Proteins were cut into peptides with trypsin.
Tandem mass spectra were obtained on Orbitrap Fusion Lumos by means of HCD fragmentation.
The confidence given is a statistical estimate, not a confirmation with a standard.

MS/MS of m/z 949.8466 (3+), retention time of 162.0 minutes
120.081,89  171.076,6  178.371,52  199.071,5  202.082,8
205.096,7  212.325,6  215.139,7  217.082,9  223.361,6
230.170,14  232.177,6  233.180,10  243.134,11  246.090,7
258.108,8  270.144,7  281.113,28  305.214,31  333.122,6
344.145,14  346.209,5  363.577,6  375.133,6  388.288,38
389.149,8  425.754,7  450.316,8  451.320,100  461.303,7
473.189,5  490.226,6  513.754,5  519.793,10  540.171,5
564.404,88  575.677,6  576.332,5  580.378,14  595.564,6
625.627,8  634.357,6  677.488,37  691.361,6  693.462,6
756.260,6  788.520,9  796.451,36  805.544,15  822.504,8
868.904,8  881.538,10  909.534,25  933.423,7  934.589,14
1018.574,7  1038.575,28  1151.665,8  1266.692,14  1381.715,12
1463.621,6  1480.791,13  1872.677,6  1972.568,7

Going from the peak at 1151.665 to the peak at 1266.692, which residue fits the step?
Peak-to-peak difference 115.027; matches aspartate (D), residue mass 115.027.

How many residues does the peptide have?
Its length is 19 residues.

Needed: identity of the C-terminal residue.
K (lysine).

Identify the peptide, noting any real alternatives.
SEFK(tmtpro)LELDDVTSNMEQIIK(tmtpro) [near certain]

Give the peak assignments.
y1: 451.320
immonium F: 120.081
y2: 564.404
y3: 677.488
b4: 796.451
whole tag: 305.214
b6: 1038.575
b5: 909.534
y4: 805.544
b8: 1266.692
y5: 934.589
internal-FK(tmtpro): 580.378
internal-LDD: 344.145
b10: 1480.791
b9: 1381.715
internal-LE: 243.134
b6++: 519.793
a5: 881.538
y4-NH3: 788.520
b2: 217.082
internal-MEQ: 389.149
internal-EQ: 258.108
internal-SN: 202.082
b7: 1151.665
internal-EFK(tmtpro)L: 822.504
internal-NM: 246.090
internal-LE-CO: 215.139
b9++: 691.361
internal-FK(tmtpro)L: 693.462
internal-NME: 375.133
internal-SNM: 333.122
internal-ELDD: 473.189
b7++: 576.332
b2-H2O: 199.071

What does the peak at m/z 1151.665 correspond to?
mz=1151.665; ion=b7; description=the first 7 residues (SEFKLEL), charge 1+